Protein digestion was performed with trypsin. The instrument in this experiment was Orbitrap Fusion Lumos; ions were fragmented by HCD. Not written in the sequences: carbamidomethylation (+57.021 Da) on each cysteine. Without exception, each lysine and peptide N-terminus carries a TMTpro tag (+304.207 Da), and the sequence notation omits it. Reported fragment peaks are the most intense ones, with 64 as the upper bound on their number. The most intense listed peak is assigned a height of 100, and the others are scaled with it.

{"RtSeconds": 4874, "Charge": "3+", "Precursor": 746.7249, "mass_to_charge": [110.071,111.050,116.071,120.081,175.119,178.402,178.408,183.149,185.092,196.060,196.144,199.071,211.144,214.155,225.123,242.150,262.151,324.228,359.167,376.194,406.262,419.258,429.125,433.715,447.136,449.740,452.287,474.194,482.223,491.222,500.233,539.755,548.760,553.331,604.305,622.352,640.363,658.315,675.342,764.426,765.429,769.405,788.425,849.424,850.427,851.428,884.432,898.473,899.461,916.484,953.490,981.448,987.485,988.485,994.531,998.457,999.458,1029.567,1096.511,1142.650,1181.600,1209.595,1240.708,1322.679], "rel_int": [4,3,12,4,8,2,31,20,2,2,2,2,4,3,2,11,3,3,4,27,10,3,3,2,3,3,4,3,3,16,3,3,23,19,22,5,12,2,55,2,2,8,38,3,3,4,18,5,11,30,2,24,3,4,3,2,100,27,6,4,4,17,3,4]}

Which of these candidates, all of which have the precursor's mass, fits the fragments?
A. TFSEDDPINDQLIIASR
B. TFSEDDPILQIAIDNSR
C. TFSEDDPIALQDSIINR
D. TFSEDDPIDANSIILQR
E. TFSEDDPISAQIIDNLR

TFSEDDPILQIAIDNSR, labeled B.

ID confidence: firm, 99%
Annotation: 175.119 = y_1; 262.151 = y_2; 376.194 = y_3; 491.222 = y_4; 604.305 = y_5; 675.342 = y_6; 788.425 = y_7; 916.484 = y_8; 1029.567 = y_9; 1142.650 = y_10; 406.262 = b_1; 553.331 = b_2; 640.363 = b_3; 769.405 = b_4; 884.432 = b_5; 999.458 = b_6; 1096.511 = b_7; 1209.595 = b_8; 1322.679 = b_9; 359.167 = y_3-NH3; 474.194 = y_4-NH3; 658.315 = y_6-NH3; 898.473 = y_8-H2O; 899.461 = y_8-NH3; 449.740 = y_8-H2O++; 622.352 = b_3-H2O; 981.448 = b_6-H2O; 1181.600 = a_8; 183.149 = PI-CO internal; 211.144 = PI internal; 214.155 = LQ-CO internal; 242.150 = LQ internal; 324.228 = PIL internal; 447.136 = SEDD internal; 452.287 = PILQ internal; 120.081 = imm. F